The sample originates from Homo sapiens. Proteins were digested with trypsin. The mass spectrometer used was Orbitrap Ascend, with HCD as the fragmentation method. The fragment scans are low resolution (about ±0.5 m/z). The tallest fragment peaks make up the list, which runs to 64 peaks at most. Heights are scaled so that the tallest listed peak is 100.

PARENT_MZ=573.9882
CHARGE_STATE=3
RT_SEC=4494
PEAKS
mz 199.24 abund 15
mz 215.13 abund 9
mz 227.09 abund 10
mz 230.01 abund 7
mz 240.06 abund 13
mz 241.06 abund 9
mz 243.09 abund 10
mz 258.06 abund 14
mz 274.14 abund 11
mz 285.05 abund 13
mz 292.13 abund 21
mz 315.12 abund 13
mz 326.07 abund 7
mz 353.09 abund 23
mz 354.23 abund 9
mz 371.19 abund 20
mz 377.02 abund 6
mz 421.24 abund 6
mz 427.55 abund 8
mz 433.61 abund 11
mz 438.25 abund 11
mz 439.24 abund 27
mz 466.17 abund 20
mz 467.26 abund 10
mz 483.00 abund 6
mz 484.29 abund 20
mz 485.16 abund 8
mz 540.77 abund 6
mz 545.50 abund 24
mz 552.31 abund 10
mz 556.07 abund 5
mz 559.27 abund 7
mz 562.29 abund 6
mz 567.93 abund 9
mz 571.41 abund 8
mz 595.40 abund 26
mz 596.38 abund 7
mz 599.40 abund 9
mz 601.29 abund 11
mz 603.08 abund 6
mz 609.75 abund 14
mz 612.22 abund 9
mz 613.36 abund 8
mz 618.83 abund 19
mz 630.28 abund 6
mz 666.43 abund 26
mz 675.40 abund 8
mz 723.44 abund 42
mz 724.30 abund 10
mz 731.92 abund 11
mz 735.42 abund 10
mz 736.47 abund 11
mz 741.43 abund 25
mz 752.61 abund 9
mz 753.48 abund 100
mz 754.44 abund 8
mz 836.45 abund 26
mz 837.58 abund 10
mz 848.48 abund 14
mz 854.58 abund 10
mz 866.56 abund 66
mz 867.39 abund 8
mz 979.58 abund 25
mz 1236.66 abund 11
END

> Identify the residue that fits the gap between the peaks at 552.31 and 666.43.
The residue mass of asparagine (N) is 114.04, which matches the gap of 114.12.

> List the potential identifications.
QEIIEQLLSNIFHK[+8.0142]
Match probability: 99%
Competing matches: none close

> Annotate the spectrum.
292.13 [y2]; 439.24 [y3]; 552.31 [y4]; 666.43 [y5]; 753.48 [y6]; 866.56 [y7]; 433.61 [y7++]; 979.58 [y8]; 1236.66 [y10]; 618.83 [y10++]; 675.40 [y11++]; 731.92 [y12++]; 258.06 [b2]; 371.19 [b3]; 484.29 [b4]; 741.43 [b6]; 854.58 [b7]; 274.14 [y2-H2O]; 421.24 [y3-H2O]; 735.42 [y6-H2O]; 848.48 [y7-H2O]; 545.50 [y9-H2O++]; 240.06 [b2-H2O]; 353.09 [b3-H2O]; 466.17 [b4-H2O]; 595.40 [b5-H2O]; 836.45 [b7-H2O]; 230.01 [a2]; 485.16 [b4 isotope]; 754.44 [y6 isotope]; 837.58 [b7-H2O isotope]; 867.39 [y7 isotope]

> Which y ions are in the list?
y2, y3, y4, y5, y6, y7, y8, y10, y11 and y12.